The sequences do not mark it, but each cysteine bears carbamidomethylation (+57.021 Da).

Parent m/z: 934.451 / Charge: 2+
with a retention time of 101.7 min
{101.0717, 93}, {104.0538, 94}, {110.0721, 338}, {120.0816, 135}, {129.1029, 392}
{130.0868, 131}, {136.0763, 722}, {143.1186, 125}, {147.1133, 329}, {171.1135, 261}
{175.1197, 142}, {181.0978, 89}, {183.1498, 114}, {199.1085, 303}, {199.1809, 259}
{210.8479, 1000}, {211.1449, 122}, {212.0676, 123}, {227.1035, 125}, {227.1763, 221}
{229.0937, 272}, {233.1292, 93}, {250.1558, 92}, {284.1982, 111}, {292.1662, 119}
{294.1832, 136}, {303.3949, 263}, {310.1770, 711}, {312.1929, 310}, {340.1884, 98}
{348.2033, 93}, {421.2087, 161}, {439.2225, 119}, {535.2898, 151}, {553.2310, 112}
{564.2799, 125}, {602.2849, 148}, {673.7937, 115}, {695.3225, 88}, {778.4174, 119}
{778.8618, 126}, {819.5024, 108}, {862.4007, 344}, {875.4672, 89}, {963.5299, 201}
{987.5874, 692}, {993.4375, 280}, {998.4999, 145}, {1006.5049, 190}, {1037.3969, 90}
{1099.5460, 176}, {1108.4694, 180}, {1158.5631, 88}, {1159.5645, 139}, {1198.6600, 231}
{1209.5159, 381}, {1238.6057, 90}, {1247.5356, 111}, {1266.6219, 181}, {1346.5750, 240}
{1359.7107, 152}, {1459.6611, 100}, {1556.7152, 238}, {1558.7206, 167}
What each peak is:
mz,ion
104.0538,immonium M
110.0721,immonium H
129.1029,y(1)-H2O
130.0868,y(1)-NH3
136.0763,immonium Y
147.1133,y(1)
171.1135,a(2)
181.0978,b(2)-H2O
183.1498,PL-CO internal
199.1085,b(2)
211.1449,PL internal
284.1982,a(3)
292.1662,y(2)-H2O
294.1832,b(3)-H2O
310.1770,y(2)
312.1929,b(3)
348.2033,PLH internal
421.2087,y(3)-H2O
439.2225,y(3)
553.2310,PYYE internal
564.2799,PLHTD internal
602.2849,y(4)
673.7937,y(10)++
695.3225,PLHTDM internal
778.8618,y(12)++
862.4007,y(6)
875.4672,b(8)
993.4375,y(7)
1006.5049,b(9)
1108.4694,y(8)
1209.5159,y(9)
1266.6219,b(11)
1346.5750,y(10)
1459.6611,y(11)
1556.7152,y(12)
1558.7206,b(13)
Sequence: TPLPLHTDMPYYEYK
Conf.: high, 99%
PTMs: none; Molecular formula: C88H126N18O25S; Theoretical neutral mass: 1866.8862 Da; Intensity explained: 58%; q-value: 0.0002; Neutral mass: 1866.887 Da; Cleavage: one end was not made by the enzyme; Residues whose order the peaks leave open: T1-P2, P10-Y11

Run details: Organism of origin: Drosophila melanogaster. Proteolytic enzyme: trypsin. The method of fragmentation was HCD.